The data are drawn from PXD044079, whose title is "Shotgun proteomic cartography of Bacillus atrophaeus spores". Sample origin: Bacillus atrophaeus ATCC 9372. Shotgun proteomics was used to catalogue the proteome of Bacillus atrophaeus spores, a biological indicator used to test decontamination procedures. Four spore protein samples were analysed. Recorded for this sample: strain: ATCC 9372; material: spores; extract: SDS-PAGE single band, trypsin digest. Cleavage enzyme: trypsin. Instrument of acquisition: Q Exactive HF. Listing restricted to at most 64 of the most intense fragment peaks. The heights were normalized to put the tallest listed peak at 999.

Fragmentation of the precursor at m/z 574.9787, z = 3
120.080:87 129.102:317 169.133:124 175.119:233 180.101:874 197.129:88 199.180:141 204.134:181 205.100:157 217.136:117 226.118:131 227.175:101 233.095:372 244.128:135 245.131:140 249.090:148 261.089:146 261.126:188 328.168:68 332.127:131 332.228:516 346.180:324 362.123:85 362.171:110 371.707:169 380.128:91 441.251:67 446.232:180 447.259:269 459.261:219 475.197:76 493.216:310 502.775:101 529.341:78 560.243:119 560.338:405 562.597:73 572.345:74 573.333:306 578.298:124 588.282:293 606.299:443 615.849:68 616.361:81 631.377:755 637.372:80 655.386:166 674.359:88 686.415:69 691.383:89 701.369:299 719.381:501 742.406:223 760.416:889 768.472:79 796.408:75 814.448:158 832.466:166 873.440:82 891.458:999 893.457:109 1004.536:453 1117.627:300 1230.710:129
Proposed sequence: IMTM[Oxidation]LLIMEALDKGK
Confidence: 0.90
Not ruled out: IM[Oxidation]TMLLIMEALDKGK 0.05
The site of the modification is ambiguous.
Mods: oxidation on M4; Calculated monoisotopic mass: 1721.9130 Da; Matched intensity: 78%; Source protein: serine-type D-Ala-D-Ala carboxypeptidase (BATR1942_10020, A0ABM5LYH5); Residues: 68-82; Species: Bacillus atrophaeus; Stretches of unproven order: I1-M2, G14-K15
Fragment annotation under the best match: 891.458 y8 | 760.416 y7 | 631.377 y6 | 332.228 y3 | 719.381 b6 | 1004.536 y9 | 606.299 b5 | 560.338 y5 | 233.095 int MT | 346.180 b3 | 129.102 y1-H2O | 493.216 b4 | 1117.627 y10 | 701.369 b6-H2O | 588.282 b5-H2O | 447.259 y4 | 742.406 y7-H2O | 261.126 int M[Oxidation]L | 204.134 y2 | 446.232 y8++ | 371.707 y7-H2O++ | 832.466 b7 | 655.386 b6-CH4SO | 814.448 b7-H2O | 205.100 int MT-CO | 249.090 int TM[Oxidation] | 261.089 int ME | 199.180 int LL-CO | 245.131 b2 | 244.128 int DK | 332.127 int MEA | 1230.710 y11 | 217.136 a2 | 362.171 int TM[Oxidation]L | 227.175 int LL | 502.775 y9++ | 380.128 int MTM[Oxidation] | 691.383 a6 | 362.123 int MTM[Oxidation]-H2O | 873.440 y8-H2O | 768.472 b7-CH4SO | 796.408 y14-H2O++ | 328.168 b3-H2O